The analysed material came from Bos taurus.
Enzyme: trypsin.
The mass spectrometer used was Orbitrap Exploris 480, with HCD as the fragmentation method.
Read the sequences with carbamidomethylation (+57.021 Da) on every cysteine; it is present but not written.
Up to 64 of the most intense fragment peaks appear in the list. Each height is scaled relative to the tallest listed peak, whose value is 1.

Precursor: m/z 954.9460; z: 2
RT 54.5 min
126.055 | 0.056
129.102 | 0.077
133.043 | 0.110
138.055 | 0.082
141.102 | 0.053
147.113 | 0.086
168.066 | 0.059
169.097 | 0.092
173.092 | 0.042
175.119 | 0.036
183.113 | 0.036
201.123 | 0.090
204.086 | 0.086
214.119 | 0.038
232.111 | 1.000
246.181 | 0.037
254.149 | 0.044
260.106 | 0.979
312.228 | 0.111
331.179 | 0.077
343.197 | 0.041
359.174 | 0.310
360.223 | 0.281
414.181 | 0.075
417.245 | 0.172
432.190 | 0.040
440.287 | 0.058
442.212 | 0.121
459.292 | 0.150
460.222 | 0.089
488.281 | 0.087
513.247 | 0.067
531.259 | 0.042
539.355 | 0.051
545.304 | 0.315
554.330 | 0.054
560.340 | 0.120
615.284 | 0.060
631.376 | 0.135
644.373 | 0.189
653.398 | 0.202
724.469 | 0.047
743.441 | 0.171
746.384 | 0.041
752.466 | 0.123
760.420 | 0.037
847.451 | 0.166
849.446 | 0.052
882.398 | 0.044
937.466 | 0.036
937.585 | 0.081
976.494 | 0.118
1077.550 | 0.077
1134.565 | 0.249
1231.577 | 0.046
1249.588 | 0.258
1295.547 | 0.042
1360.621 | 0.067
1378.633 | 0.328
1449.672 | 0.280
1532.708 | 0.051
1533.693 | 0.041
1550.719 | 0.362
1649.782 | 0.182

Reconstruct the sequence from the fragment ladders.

The precursor at m/z 954.9460 with charge 2+ has a neutral mass of 1907.877 Da.

With water plus a proton (19.018) as the starting point, the y ladder from the C-terminus reads:
y1 147.113: +128.095 = K
y2 246.181: +99.068 = V
y3 360.223: +114.042 = N
y4 459.292: +99.069 = V
y5 560.340: +101.048 = T
y6 631.376: +71.036 = A
y7 760.420: +129.044 = E
y8 847.451: +87.031 = S
y9 976.494: +129.043 = E
y10 1077.550: +101.056 = T
y11 1134.565: +57.015 = G
y12 1249.588: +115.023 = D
y13 1378.633: +129.045 = E
y14 1449.672: +71.039 = A
y15 1550.719: +101.047 = T
y16 1649.782: +99.063 = V
From the end of the y ladder to the whole peptide (MH+): 259.10 = a gap, perhaps C(+57.02) + V, or M + Q

Here is the b series, read from the N-terminus and starting from a proton (1.007):
b2 260.106: +259.099 = a gap, perhaps C(+57.02) + V, or M + Q
b3 359.174: +99.068 = V
b4 460.222: +101.048 = T
b5 531.259: +71.037 = A

The steps fix {259.099}VTAEDGTESEATVNVK, where a mass stands for residues that they leave open.

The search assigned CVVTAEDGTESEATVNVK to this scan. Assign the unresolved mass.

C(cam)V accounts for the 259.099 gap (calc. 259.099).
Peptide mass: 1907.878 Da (calculated).

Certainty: near certain
Peaks accounted for: a2 = 232.111, b2 = 260.106, y15 = 1550.719, y13 = 1378.633, b3 = 359.174, y3 = 360.223, y14 = 1449.672, y12 = 1249.588, y11 = 1134.565, y16 = 1649.782, y8 = 847.451, y4 = 459.292, y6 = 631.376, b4-18 = 442.212, y5 = 560.340, y9 = 976.494, a1 = 133.043, internal VT = 201.123, b4 = 460.222, y1 = 147.113, a3 = 331.179, y1-18 = 129.102, y10 = 1077.550, y13-18 = 1360.621, b5-18 = 513.247, y15-18 = 1532.708, y12-18 = 1231.577, internal TA = 173.092, b5 = 531.259, y3-17 = 343.197, y15-17 = 1533.693, internal VN = 214.119, y7 = 760.420, y2 = 246.181, internal VT-18 = 183.113